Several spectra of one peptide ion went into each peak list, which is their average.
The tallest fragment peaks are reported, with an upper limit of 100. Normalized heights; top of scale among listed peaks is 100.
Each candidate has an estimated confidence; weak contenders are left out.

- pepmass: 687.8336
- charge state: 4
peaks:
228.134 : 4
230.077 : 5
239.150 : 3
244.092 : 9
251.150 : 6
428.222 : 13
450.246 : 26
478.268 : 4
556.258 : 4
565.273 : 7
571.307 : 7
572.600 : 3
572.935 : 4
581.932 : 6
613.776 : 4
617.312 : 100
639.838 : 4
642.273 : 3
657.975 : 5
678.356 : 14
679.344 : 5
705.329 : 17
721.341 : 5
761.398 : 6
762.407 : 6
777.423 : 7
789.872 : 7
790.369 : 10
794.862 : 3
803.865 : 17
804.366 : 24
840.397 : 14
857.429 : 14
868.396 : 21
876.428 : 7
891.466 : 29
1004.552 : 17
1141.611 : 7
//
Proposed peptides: {"VRGDYGGYKDDSGVHHLN[Deamidated]VLDFQR": "weak, 55%", "VR[Deamidated]GDYGGYKDDSGVHHLNVLDFQR": "very weak, 35%"}
Same sequence; the site is what is uncertain.
Taxon: Escherichia coli
Assignments under the best match: 450.246 is y3; 804.366 is b15^2 13C; 868.396 is b8; 803.865 is b15^2; 705.329 is b7; 840.397 is a8; 678.356 is y5; 428.222 is b4; 777.423 is y6; 565.273 is y4; 581.932 is b16^3; 657.975 is b18^3; 613.776 is b11^2; 556.258 is b10^2; 239.150 is b2-NH3; 794.862 is b15-H2O^2

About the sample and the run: Biological source: Escherichia coli. Fragmentation technique: HCD.